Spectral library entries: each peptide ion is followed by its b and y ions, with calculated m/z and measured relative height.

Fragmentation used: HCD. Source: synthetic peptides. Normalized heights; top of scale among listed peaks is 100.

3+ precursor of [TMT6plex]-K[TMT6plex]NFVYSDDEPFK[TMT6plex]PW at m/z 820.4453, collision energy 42
mz:205.10 ab:11 "y1"
mz:294.22 ab:12 "b1²⁺"
mz:302.15 ab:54 "y2"
mz:351.24 ab:51 "b2²⁺"
mz:424.77 ab:100 "b3²⁺"
mz:474.31 ab:54 "b4²⁺"
mz:555.84 ab:17 "b5²⁺"
mz:587.43 ab:19 "b1"
mz:599.36 ab:5 "b6²⁺"
mz:656.87 ab:21 "b7²⁺"
mz:659.41 ab:11 "y3"
mz:701.47 ab:20 "b2"
mz:714.38 ab:48 "b8²⁺"
mz:778.90 ab:10 "b9²⁺"
mz:806.48 ab:4 "y4"
mz:827.43 ab:2 "b10²⁺"
mz:848.54 ab:20 "b3"
mz:903.53 ab:14 "y5"
mz:947.61 ab:13 "b4"
mz:1032.57 ab:1 "y6"
mz:1110.67 ab:5 "b5"
mz:1312.73 ab:3 "b7"
mz:1427.76 ab:8 "b8"
mz:1556.80 ab:2 "b9"

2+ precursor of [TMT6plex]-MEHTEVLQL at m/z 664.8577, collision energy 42
mz:132.10 ab:7 "y1"
mz:260.16 ab:4 "y2"
mz:361.21 ab:11 "b1"
mz:364.68 ab:71 "b4²⁺"
mz:429.20 ab:100 "b5²⁺"
mz:478.74 ab:19 "b6²⁺"
mz:490.25 ab:57 "b2"
mz:599.31 ab:11 "b8²⁺"
mz:627.31 ab:37 "b3"
mz:728.36 ab:12 "b4"
mz:857.40 ab:32 "b5"
mz:956.47 ab:8 "b6"

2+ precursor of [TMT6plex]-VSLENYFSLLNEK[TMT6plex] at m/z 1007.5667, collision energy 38
mz:329.24 ab:100 "b1"
mz:376.28 ab:88 "y1"
mz:416.27 ab:98 "b2"
mz:505.32 ab:43 "y2"
mz:529.35 ab:47 "b3"
mz:619.36 ab:78 "y3"
mz:658.40 ab:83 "b4"
mz:732.45 ab:60 "y4"
mz:772.44 ab:82 "b5"
mz:845.53 ab:28 "y5"
mz:932.56 ab:46 "y6"
mz:935.50 ab:51 "b6"
mz:1079.63 ab:32 "y7"
mz:1082.57 ab:31 "b7"
mz:1169.60 ab:37 "b8"
mz:1242.69 ab:14 "y8"
mz:1282.69 ab:17 "b9"
mz:1356.74 ab:14 "y9"
mz:1395.77 ab:9 "b10"
mz:1485.78 ab:4 "y10"
mz:1598.86 ab:4 "y11"
mz:1685.89 ab:7 "y12"

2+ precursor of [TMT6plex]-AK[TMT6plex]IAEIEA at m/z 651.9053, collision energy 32
mz:219.10 ab:2 "y2"
mz:301.21 ab:3 "b1"
mz:332.18 ab:2 "y3"
mz:421.80 ab:15 "b4²⁺"
mz:486.32 ab:85 "b5²⁺"
mz:542.86 ab:65 "b6²⁺"
mz:607.38 ab:100 "b7²⁺"
mz:658.47 ab:2 "b2"
mz:771.55 ab:2 "b3"
mz:842.59 ab:2 "b4"
mz:971.63 ab:6 "b5"
mz:1002.60 ab:2 "y7"
mz:1084.71 ab:2 "b6"

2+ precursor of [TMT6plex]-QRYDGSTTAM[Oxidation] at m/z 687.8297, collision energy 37
mz:166.05 ab:91 "y1"
mz:237.09 ab:46 "y2"
mz:338.14 ab:6 "y3"
mz:358.23 ab:9 "b1"
mz:425.22 ab:9 "b5²⁺"
mz:468.74 ab:14 "b6²⁺"
mz:514.33 ab:14 "b2"
mz:519.26 ab:31 "b7²⁺"
mz:569.79 ab:100 "b8²⁺"
mz:605.31 ab:74 "b9²⁺"
mz:677.39 ab:9 "b3"
mz:792.42 ab:69 "b4"
mz:849.44 ab:6 "b5"
mz:936.47 ab:11 "b6"
mz:1037.52 ab:20 "b7"
mz:1138.57 ab:26 "b8"
mz:1209.61 ab:14 "b9"

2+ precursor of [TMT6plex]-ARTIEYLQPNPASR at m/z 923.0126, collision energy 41
mz:175.12 ab:100 "y1"
mz:262.15 ab:16 "y2"
mz:301.21 ab:26 "b1"
mz:333.19 ab:4 "y3"
mz:430.24 ab:53 "y4"
mz:457.31 ab:17 "b2"
mz:538.82 ab:20 "b7²⁺"
mz:602.85 ab:62 "b8²⁺"
mz:641.34 ab:50 "y6"
mz:671.44 ab:4 "b4"
mz:708.40 ab:15 "b10²⁺"
mz:769.40 ab:8 "y7"
mz:800.48 ab:33 "b5"
mz:882.48 ab:12 "y8"
mz:963.55 ab:17 "b6"
mz:1045.54 ab:21 "y9"
mz:1076.63 ab:21 "b7"
mz:1174.59 ab:12 "y10"
mz:1204.69 ab:24 "b8"
mz:1287.67 ab:7 "y11"
mz:1415.78 ab:9 "b10"

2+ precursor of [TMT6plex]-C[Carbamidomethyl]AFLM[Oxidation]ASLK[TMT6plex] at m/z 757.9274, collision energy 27
mz:376.28 ab:100 "y1"
mz:390.20 ab:85 "b1"
mz:461.24 ab:70 "b2"
mz:489.36 ab:33 "y2"
mz:576.39 ab:44 "y3"
mz:608.31 ab:70 "b3"
mz:647.43 ab:51 "y4"
mz:721.39 ab:66 "b4"
mz:794.46 ab:25 "y5"
mz:868.43 ab:16 "b5"
mz:907.55 ab:20 "y6"
mz:939.46 ab:11 "b6"
mz:1026.49 ab:7 "b7"
mz:1054.62 ab:13 "y7"
mz:1125.65 ab:15 "y8"
mz:1139.58 ab:10 "b8"

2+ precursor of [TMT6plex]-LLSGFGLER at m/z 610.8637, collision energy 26
mz:175.12 ab:100 "y1"
mz:304.16 ab:4 "y2"
mz:343.25 ab:63 "b1"
mz:456.34 ab:36 "b2"
mz:474.27 ab:6 "y4"
mz:543.37 ab:16 "b3"
mz:678.36 ab:15 "y6"
mz:747.46 ab:18 "b5"
mz:765.39 ab:39 "y7"
mz:804.48 ab:32 "b6"
mz:878.47 ab:64 "y8"
mz:917.57 ab:34 "b7"
mz:1046.61 ab:76 "b8"